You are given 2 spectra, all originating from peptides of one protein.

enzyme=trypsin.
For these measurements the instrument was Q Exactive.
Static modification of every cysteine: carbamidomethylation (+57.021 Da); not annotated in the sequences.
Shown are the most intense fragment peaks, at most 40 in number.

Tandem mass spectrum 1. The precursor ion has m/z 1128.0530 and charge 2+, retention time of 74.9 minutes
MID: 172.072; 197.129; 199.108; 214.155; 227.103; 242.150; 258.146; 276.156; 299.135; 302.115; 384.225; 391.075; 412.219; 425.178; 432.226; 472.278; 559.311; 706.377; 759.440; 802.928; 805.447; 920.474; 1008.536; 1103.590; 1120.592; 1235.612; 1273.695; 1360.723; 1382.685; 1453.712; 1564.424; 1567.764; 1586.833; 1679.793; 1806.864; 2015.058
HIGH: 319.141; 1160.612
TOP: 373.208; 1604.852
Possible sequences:
1. NGFLQQNAFDSIDVFSVPEK [0.99]
Identified fragments: 373.208: y3, 319.141: b3, 706.377: y6, 1382.685: y12, 214.155: LQ-28 internal, 227.103: PE internal, 920.474: y8, 1120.592: y10, 172.072: b2, 242.150: LQ internal, 805.447: y7, 276.156: y2, 559.311: y5, 1453.712: y13, 258.146: y2-18, 1567.764: y14, 472.278: y4, 1235.612: y11, 432.226: b4, 199.108: PE-28 internal, 302.115: b3-17, 1806.864: y16-17, 197.129: VP internal

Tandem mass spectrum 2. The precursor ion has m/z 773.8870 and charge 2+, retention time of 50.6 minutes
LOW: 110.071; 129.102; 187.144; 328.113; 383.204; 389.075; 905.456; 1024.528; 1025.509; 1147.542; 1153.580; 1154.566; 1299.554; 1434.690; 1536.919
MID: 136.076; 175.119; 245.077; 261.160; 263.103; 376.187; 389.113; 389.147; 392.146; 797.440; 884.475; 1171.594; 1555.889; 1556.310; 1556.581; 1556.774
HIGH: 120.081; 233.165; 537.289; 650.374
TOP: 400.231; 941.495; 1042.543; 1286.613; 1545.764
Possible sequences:
1. LFDETGSFLHPGAR [0.99]
Identified fragments: 400.231: y4, 941.495: y9, 1286.613: y12, 1042.543: y10, 537.289: y5, 120.081: imm F, 650.374: y6, 233.165: a2, 797.440: y7, 1171.594: y11, 884.475: y8, 376.187: b3, 175.119: y1, 261.160: b2, 245.077: DE internal, 263.103: FD internal, 392.146: FDE internal, 1025.509: y10-17, 1153.580: y11-18, 1147.542: b10, 1024.528: y10-18, 110.071: imm H, 383.204: y4-17, 1154.566: y11-17

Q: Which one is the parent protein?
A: V-type ATP synthase alpha chain (atpA, A0A0B7GUZ0, Treponema phagedenis).

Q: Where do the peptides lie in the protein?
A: LFDETGSFLHPGAR (97-110), NGFLQQNAFDSIDVFSVPEK (503-522).

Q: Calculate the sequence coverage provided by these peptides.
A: 34 of 597 residues covered (6%).